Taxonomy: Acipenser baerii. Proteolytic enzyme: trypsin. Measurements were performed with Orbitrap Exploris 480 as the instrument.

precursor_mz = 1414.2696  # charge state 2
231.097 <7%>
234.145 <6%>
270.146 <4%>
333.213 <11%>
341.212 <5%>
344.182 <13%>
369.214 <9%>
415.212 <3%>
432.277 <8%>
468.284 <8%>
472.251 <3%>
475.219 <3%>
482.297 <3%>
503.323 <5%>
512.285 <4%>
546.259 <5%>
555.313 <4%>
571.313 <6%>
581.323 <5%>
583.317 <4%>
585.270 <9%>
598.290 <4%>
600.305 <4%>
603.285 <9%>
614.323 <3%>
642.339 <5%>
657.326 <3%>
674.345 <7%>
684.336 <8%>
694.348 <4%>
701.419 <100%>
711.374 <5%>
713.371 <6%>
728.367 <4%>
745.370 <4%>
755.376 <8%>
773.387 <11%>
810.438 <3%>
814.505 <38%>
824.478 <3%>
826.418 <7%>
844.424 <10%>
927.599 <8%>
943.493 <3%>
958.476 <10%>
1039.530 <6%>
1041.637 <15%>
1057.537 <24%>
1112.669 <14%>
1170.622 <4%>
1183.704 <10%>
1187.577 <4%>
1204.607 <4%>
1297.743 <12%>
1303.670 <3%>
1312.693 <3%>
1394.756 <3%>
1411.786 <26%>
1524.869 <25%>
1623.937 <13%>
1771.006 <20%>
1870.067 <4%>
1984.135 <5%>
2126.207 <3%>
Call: TELMAGVAANVFVINNAANILPTAVVSK (99%)
PTMs: none | Elemental formula: C126H211N33O38S | Theoretical neutral mass: 2826.5314 Da | Bond coverage: 24 of 27 | From protein: Vitellogenin (EOD39_12989, A0A662YPP2) | Location: 634-661
Marked peaks:
231.097 <7%> <b2>
234.145 <6%> <y2>
270.146 <4%> <PTA internal>
333.213 <11%> <y3>
341.212 <5%> <?>
344.182 <13%> <b3>
369.214 <9%> <PTAV internal>
415.212 <3%> <?>
432.277 <8%> <y4>
468.284 <8%> <PTAVV internal>
472.251 <3%> <?>
475.219 <3%> <b4>
482.297 <3%> <?>
503.323 <5%> <y5>
512.285 <4%> <?>
546.259 <5%> <b5>
555.313 <4%> <PTAVVS internal>
571.313 <6%> <?>
581.323 <5%> <?>
583.317 <4%> <?>
585.270 <9%> <b6-H2O>
598.290 <4%> <?>
600.305 <4%> <?>
603.285 <9%> <b6>
614.323 <3%> <?>
642.339 <5%> <?>
657.326 <3%> <?>
674.345 <7%> <?>
684.336 <8%> <b7-H2O>
694.348 <4%> <?>
701.419 <100%> <y7>
711.374 <5%> <?>
713.371 <6%> <?>
728.367 <4%> <?>
745.370 <4%> <?>
755.376 <8%> <b8-H2O>
773.387 <11%> <b8>
810.438 <3%> <?>
814.505 <38%> <y8>
824.478 <3%> <?>
826.418 <7%> <b9-H2O>
844.424 <10%> <b9>
927.599 <8%> <y9>
943.493 <3%> <?>
958.476 <10%> <b10>
1039.530 <6%> <b11-H2O>
1041.637 <15%> <y10>
1057.537 <24%> <b11>
1112.669 <14%> <y11>
1170.622 <4%> <?>
1183.704 <10%> <y12>
1187.577 <4%> <b12-NH3>
1204.607 <4%> <b12>
1297.743 <12%> <y13>
1303.670 <3%> <b13>
1312.693 <3%> <?>
1394.756 <3%> <y14-NH3>
1411.786 <26%> <y14>
1524.869 <25%> <y15>
1623.937 <13%> <y16>
1771.006 <20%> <y17>
1870.067 <4%> <y18>
1984.135 <5%> <y19>
2126.207 <3%> <y21>